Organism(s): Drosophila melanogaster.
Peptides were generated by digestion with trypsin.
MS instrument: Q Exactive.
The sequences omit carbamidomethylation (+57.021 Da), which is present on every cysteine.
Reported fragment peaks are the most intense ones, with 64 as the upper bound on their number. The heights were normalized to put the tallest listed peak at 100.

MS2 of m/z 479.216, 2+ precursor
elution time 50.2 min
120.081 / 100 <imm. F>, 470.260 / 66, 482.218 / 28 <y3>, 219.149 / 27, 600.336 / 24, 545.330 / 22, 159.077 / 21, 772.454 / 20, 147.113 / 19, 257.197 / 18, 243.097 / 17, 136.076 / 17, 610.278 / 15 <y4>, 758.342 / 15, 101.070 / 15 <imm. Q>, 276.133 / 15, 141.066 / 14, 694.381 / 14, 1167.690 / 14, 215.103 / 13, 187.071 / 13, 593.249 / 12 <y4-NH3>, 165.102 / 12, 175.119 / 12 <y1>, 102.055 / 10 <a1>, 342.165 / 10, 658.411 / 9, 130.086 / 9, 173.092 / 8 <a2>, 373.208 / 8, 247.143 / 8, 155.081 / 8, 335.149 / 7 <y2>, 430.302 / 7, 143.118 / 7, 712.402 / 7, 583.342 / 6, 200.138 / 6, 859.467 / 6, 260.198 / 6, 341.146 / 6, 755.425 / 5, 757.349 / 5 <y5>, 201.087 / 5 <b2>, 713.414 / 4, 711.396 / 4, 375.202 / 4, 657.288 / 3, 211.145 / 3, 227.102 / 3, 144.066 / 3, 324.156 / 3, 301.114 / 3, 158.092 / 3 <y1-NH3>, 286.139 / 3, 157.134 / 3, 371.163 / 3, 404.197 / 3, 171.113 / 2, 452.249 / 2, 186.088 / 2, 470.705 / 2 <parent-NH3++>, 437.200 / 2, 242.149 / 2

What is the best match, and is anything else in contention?
EAFQFCR
Certainty: high, 98%
Likely also present: VFQLPPEK, charge 2, m/z 479.27; its peaks: y1 147.113, b2 247.143, y3 373.208, b3 375.202, y4 470.260, y5 583.342